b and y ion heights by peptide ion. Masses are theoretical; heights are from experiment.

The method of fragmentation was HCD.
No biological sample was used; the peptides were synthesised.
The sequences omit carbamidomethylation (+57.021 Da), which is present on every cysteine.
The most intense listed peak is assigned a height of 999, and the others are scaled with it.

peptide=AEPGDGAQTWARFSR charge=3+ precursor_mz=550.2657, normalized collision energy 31
[
    175.1190 32 = y1
    201.0870 186 = b2
    262.1510 7 = y2
    318.6824 4 = y5^2
    409.2194 10 = y3
    411.7221 9 = y6^2
    462.2459 28 = y7^2
    526.2752 58 = y8^2
    561.7938 44 = y9^2
    565.3205 2 = y4
    590.3045 455 = y10^2
    647.8180 278 = y11^2
    676.3287 879 = y12^2
    724.8551 999 = y13^2
    822.4370 3 = y6
    923.4846 2 = y7
]

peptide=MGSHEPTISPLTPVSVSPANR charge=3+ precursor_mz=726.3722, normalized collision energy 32
[
    175.1190 67 = y1
    413.1602 48 = b4
    457.2518 189 = y4
    463.7563 183 = y9^2
    470.7133 30 = b9^2
    514.2802 91 = y10^2
    519.2397 186 = b10^2
    542.2028 322 = b5
    544.2838 322 = y5
    626.3055 58 = b12^2
    643.3522 189 = y6
    730.3842 751 = y7
    740.3032 67 = b7
    829.4526 191 = y8
    853.3873 152 = b8
    909.4587 43 = b18^2
    926.5054 999 = y9
    940.4193 305 = b9
    1027.5531 124 = y10
    1150.5562 68 = b11
    1251.6038 107 = b12
]

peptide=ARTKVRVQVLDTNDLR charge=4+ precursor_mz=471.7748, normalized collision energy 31
[
    175.1190 178 = y1
    228.1455 7 = b2
    259.1401 13 = y4^2
    271.1802 29 = b7^3
    288.2030 653 = y2
    309.6639 28 = y5^2
    313.8664 65 = b8^3
    329.1932 8 = b3
    346.8892 71 = b9^3
    356.7325 24 = b6^2
    384.5839 13 = b10^3
    403.2299 318 = y3
    406.2667 24 = b7^2
    422.9262 67 = b11^3
    456.6088 31 = b12^3
    457.2881 28 = b4
    470.2960 729 = b8^2
    517.2729 306 = y4
    519.8302 999 = b9^2
    552.9846 42 = y14^3
    576.3722 314 = b10^2
    618.3206 238 = y5
    633.8857 792 = b11^2
    684.4095 116 = b12^2
    733.3475 352 = y6
    741.4310 27 = b13^2
    798.9445 11 = b14^2
    846.4316 25 = y7
]

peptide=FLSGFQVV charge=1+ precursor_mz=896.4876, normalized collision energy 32
[
    118.0863 465 = y1
    261.1598 999 = b2
    348.1918 334 = b3
    405.2133 694 = b4
    552.2817 402 = b5
    680.3402 383 = b6
    779.4086 224 = b7
]

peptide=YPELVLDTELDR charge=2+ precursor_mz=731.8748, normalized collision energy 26
[
    175.1190 145 = y1
    261.1234 246 = b2
    290.1459 34 = y2
    390.1660 373 = b3
    403.2299 62 = y3
    431.2193 5 = y7^2
    480.7535 7 = y8^2
    503.2500 290 = b4
    532.2725 45 = y4
    537.2955 8 = y9^2
    601.8168 18 = y10^2
    602.3184 283 = b5
    633.3203 287 = y5
    650.3432 905 = y11^2
    715.4025 88 = b6
    748.3472 519 = y6
    830.4294 61 = b7
    861.4312 999 = y7
    931.4771 5 = b8
    960.4996 686 = y8
    1060.5198 15 = b9
    1073.5837 360 = y9
    1173.6038 8 = b10
    1202.6263 340 = y10
    1288.6307 24 = b11
    1299.6791 63 = y11
]

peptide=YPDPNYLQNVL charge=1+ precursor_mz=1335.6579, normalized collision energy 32
[
    261.1234 171 = b2
    376.1503 190 = b3
    587.2460 999 = b5
    750.3093 539 = b6
    863.3934 341 = b7
    991.4520 295 = b8
    1105.4949 206 = b9
]

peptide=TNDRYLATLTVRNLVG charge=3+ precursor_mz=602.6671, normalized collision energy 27
[
    175.1077 114 = y2
    216.0979 15 = b2
    382.1903 25 = b6^2
    417.7089 41 = b7^2
    468.2327 88 = b8^2
    524.7747 44 = b9^2
    558.3358 50 = y5
    575.2986 60 = b10^2
    650.2892 24 = b5
    657.4042 115 = y6
    702.8834 66 = b12^2
    758.4519 343 = y7
    759.9048 539 = b13^2
    763.3734 68 = b6
    795.9517 28 = y14^2
    816.4468 999 = b14^2
    834.4105 128 = b7
    865.9810 31 = b15^2
    871.5359 94 = y8
    935.4581 179 = b8
    972.5837 32 = y9
    1048.5422 32 = b9
]